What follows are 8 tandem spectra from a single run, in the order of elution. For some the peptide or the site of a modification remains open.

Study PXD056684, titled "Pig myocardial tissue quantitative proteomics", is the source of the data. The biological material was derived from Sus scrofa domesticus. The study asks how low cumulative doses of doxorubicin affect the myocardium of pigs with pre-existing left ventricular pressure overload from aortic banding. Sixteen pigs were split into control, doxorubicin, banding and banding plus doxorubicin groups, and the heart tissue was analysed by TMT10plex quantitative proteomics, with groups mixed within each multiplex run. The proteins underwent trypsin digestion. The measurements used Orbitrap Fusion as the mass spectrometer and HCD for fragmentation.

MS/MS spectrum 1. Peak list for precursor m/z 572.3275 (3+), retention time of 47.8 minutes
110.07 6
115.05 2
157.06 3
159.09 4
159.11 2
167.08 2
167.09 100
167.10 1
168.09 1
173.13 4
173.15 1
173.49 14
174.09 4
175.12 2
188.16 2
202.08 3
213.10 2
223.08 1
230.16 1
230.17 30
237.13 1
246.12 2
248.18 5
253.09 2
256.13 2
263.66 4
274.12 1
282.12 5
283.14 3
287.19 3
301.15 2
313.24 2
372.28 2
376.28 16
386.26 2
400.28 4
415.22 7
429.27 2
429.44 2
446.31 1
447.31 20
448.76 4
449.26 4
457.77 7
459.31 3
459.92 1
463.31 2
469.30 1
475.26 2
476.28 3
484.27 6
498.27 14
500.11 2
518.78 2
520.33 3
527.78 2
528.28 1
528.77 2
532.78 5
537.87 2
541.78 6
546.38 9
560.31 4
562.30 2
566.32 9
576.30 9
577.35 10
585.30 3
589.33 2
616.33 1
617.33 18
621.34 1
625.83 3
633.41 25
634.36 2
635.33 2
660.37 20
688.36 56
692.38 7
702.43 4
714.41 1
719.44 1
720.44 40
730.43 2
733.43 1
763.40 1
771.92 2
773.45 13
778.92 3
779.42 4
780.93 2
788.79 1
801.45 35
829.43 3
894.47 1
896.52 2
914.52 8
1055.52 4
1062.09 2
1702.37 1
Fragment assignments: 110.07 -> H immonium, 230.17 -> whole tag, 282.12 -> H[Carbamidomethyl]S internal, 287.19 -> b1+, 372.28 -> a2+, 376.28 -> y1+, 400.28 -> b2+, 447.31 -> y2+, 448.76 -> y6-H2O++, 449.26 -> y6-H2O++ 13C, 457.77 -> y6++, 498.27 -> b7++, 532.78 -> b8-H2O++, 541.78 -> b8++, 546.38 -> y3+, 560.31 -> b3+, 566.32 -> precursor-H2O+++, 576.30 -> b9-H2O++, 585.30 -> b9++, 589.33 -> a4+, 617.33 -> b4+, 625.83 -> b10-H2O++, 633.41 -> y4+, 660.37 -> a5+, 688.36 -> b5+, 702.43 -> y5-H2O+, 720.44 -> y5+, 773.45 -> a6+, 801.45 -> b6+, 896.52 -> y6-H2O+, 914.52 -> y6+
Hits:
  [TMT6plex]-GLC[Carbamidomethyl]GAIH[Carbamidomethyl]SSVAK[TMT6plex]	very likely, 90%

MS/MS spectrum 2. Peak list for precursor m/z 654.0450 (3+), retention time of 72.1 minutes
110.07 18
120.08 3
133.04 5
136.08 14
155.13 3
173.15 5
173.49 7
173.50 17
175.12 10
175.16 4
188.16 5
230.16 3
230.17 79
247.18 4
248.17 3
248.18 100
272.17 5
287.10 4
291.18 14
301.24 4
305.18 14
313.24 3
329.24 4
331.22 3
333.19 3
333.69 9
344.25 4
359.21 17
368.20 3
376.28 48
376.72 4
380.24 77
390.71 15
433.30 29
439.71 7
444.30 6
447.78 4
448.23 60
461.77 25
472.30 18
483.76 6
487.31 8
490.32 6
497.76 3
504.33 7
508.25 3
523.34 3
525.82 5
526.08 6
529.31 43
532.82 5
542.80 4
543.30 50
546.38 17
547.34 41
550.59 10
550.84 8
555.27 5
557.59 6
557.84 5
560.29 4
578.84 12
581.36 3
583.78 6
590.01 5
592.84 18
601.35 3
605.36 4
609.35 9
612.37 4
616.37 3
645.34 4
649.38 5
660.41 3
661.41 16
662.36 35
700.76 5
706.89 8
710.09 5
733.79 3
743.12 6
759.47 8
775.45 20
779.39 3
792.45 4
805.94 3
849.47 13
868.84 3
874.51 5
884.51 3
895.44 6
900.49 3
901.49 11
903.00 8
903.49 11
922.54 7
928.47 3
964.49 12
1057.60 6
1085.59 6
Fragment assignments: 136.08 -> Y immonium, 230.17 -> whole tag, 287.10 -> N[Deamidated]GN internal, 376.28 -> y1+, 380.24 -> b3++, 461.77 -> b4++, 490.32 -> y2+, 543.30 -> b5++, 547.34 -> y3+, 592.84 -> b6++, 645.34 -> y4-NH3+, 649.38 -> b7++, 662.36 -> y4+, 706.89 -> b8++, 759.47 -> b3+, 775.45 -> y5+, 874.51 -> y6+, 922.54 -> b4+, 1057.60 -> a5+, 1085.59 -> b5+
Hits:
  [TMT6plex]-K[TMT6plex]GDYYVLN[Deamidated]GNK[TMT6plex] via the M+1 peak	very likely, 90%

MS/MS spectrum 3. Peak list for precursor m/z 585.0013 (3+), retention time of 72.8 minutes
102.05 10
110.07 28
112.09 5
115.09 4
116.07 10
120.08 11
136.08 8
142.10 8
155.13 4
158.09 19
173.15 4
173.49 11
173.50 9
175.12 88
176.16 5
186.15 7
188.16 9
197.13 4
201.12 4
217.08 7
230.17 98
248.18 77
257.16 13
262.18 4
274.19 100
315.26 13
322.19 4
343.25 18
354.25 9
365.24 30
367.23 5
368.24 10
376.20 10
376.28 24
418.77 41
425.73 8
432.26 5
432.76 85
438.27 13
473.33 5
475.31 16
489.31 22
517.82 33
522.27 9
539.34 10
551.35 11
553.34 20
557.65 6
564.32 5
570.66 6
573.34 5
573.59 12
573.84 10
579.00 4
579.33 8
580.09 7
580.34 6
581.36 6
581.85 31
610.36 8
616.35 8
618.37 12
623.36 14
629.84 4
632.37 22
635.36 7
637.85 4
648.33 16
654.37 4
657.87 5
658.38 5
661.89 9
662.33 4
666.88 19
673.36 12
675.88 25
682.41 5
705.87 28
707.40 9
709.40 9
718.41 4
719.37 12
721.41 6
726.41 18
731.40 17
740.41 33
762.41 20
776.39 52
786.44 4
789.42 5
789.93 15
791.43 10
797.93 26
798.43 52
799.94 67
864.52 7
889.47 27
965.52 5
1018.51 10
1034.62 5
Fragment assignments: 102.05 -> E immonium, 110.07 -> H immonium, 112.09 -> R-NH3 immonium, 158.09 -> y1-NH3+, 175.12 -> y1+, 230.17 -> whole tag, 367.23 -> b1+, 438.27 -> b2+, 551.35 -> b3+, 673.36 -> y6+, 786.44 -> y7+, 965.52 -> b7+
Hits:
  [TMT6plex]-HALVEADIGIQAER via the M+2 peak	toss-up, 45%

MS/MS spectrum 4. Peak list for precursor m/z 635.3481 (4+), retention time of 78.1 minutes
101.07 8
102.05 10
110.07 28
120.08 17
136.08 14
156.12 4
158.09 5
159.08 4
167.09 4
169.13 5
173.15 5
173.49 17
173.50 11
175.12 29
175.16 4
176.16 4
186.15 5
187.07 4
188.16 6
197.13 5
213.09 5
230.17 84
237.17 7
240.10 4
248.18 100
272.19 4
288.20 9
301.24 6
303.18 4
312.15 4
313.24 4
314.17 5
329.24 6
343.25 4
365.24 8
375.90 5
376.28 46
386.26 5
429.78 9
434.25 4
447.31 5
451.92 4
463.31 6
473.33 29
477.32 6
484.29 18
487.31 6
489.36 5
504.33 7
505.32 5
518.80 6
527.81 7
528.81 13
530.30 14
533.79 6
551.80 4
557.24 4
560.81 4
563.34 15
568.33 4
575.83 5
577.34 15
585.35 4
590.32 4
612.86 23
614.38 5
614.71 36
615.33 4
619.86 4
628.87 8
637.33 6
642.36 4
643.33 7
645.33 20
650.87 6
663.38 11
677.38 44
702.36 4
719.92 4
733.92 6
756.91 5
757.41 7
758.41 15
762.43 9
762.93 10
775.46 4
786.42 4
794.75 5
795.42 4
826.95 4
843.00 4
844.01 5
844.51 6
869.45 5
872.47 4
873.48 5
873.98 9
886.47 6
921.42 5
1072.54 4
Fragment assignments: 101.07 -> Q immonium, 102.05 -> E immonium, 110.07 -> H immonium, 158.09 -> y1-NH3+, 175.12 -> y1+, 230.17 -> whole tag, 303.18 -> y2+, 314.17 -> y5-H2O++, 451.92 -> b8+++, 484.29 -> b4++, 518.80 -> b5-H2O++, 527.81 -> b5++, 530.30 -> y4+, 568.33 -> b6-H2O++, 577.34 -> b6++, 612.86 -> b7++, 645.33 -> y5+, 677.38 -> b8++, 733.92 -> b9++, 758.41 -> y6+, 762.43 -> b10++, 762.93 -> b10++ 13C, 826.95 -> b11++, 869.45 -> y7-NH3+, 886.47 -> y7+, 1072.54 -> y9+
Hits:
  [TMT6plex]-K[TMT6plex]H[Carbamidomethyl]ADSVAELGEQIDNLQR	likely, 70%

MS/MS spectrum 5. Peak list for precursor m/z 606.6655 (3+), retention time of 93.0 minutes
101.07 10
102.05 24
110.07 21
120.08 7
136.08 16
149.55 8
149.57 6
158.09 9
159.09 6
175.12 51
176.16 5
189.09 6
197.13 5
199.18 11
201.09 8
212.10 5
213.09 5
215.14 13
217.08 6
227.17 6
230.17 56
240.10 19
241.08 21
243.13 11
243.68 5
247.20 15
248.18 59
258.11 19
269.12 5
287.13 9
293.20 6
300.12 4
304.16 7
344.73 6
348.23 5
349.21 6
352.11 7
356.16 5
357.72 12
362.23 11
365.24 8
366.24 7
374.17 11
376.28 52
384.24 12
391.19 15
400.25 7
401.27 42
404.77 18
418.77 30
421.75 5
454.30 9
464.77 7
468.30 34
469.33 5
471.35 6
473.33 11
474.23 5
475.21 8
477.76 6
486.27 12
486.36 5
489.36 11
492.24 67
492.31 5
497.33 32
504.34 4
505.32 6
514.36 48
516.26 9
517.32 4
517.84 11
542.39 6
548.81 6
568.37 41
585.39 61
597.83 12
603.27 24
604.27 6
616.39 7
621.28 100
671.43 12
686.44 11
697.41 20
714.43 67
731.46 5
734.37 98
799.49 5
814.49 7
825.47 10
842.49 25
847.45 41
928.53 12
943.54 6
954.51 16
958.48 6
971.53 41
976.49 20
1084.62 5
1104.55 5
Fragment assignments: 101.07 -> Q immonium, 102.05 -> E immonium, 120.08 -> F immonium, 136.08 -> Y immonium, 158.09 -> y1-NH3+, 175.12 -> y1+, 230.17 -> whole tag, 671.43 -> b4+, 799.49 -> b5+, 928.53 -> b6+
Hits:
  [TMT6plex]-ITNLQEGAIYYFR via the M+1 peak	toss-up, 55%

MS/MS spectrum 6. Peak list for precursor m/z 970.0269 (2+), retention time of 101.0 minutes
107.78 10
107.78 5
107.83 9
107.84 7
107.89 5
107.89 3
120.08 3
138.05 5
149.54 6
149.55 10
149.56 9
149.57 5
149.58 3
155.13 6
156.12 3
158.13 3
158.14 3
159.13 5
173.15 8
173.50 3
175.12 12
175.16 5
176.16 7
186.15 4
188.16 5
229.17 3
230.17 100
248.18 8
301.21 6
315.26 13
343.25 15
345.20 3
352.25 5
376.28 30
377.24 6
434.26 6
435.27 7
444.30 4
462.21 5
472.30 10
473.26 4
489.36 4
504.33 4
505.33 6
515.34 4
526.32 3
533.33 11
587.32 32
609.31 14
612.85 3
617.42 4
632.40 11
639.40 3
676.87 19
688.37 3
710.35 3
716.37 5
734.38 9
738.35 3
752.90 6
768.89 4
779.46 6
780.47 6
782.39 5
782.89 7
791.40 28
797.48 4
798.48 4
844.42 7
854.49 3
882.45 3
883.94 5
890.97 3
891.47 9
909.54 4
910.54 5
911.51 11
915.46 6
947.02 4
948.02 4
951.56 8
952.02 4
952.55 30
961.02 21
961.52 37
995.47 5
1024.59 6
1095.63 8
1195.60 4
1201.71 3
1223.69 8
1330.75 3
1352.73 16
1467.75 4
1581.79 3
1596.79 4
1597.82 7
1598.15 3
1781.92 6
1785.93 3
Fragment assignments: nothing assigned
Hits: no reliable match

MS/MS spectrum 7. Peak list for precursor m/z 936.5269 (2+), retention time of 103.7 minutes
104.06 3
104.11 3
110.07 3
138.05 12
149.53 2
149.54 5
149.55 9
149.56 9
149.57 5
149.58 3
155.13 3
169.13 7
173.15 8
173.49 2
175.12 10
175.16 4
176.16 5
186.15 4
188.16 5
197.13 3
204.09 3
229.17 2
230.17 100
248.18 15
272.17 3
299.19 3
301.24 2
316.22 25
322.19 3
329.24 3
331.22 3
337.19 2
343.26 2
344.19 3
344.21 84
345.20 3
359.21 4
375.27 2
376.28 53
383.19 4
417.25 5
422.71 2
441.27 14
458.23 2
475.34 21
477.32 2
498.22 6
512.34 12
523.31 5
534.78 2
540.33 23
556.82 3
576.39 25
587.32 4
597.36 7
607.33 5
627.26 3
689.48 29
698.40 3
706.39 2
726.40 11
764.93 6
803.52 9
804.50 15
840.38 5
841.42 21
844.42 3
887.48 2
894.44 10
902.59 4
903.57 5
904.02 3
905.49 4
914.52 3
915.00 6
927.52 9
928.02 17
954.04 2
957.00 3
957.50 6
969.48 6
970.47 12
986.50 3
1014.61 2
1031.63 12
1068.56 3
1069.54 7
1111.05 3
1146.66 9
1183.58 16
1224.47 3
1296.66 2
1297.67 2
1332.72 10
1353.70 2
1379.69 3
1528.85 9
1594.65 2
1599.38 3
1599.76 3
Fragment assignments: 169.13 -> PV-CO internal, 197.13 -> PV internal, 230.17 -> whole tag, 316.22 -> a1+, 344.21 -> b1+, 376.28 -> y1+, 383.19 -> PVGE internal, 441.27 -> b2+, 475.34 -> y2+, 498.22 -> PVGED internal, 512.34 -> a3+, 523.31 -> b3-NH3+, 540.33 -> b3+, 576.39 -> y3+, 597.36 -> b4+, 689.48 -> y4+, 698.40 -> a5+, 726.40 -> b5+, 804.50 -> y5+, 841.42 -> b6+, 903.57 -> y6+, 927.52 -> precursor-H2O++, 928.02 -> precursor-NH3++, 969.48 -> b7+, 1014.61 -> y7-NH3+, 1031.63 -> y7+, 1068.56 -> b8+, 1146.66 -> y8+, 1183.58 -> b9+, 1296.66 -> b10+, 1297.67 -> b10+ 13C, 1332.72 -> y10+, 1379.69 -> b11-H2O+, 1528.85 -> y12+
Hits:
  [TMT6plex]-NPVGEDQVN[Deamidated]LTVK[TMT6plex]	very likely, 95%

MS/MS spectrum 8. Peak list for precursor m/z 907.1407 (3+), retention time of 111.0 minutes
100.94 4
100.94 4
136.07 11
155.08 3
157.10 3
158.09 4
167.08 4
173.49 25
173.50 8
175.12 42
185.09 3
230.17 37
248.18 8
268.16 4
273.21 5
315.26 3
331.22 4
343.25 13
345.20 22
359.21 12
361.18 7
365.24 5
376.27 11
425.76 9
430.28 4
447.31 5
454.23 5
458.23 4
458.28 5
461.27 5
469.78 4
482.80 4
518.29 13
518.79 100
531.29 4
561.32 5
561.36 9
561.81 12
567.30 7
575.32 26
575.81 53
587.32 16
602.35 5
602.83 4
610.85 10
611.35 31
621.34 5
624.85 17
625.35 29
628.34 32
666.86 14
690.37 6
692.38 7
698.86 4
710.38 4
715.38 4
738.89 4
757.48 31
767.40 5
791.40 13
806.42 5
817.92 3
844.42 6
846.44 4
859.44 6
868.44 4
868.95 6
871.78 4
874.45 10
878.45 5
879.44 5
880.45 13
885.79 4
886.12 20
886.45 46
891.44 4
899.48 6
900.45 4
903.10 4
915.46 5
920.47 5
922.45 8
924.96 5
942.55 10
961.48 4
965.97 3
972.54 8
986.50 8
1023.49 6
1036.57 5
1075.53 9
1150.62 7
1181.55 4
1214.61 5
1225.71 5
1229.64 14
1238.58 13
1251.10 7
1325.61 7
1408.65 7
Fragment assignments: 136.07 -> Y immonium, 230.17 -> whole tag, 315.26 -> a1+, 343.25 -> b1+, 376.27 -> y1+, 430.28 -> y2-NH3+, 447.31 -> y2+, 561.36 -> y3+, 757.48 -> y5+, 874.45 -> b6+, 942.55 -> y7+, 961.48 -> b7+, 1075.53 -> b8+, 1225.71 -> y10+, 1238.58 -> b9+
Hits:
  [TMT6plex]-IPSTMDSNYQQPSVGQPVNAK[TMT6plex]	very likely, 90%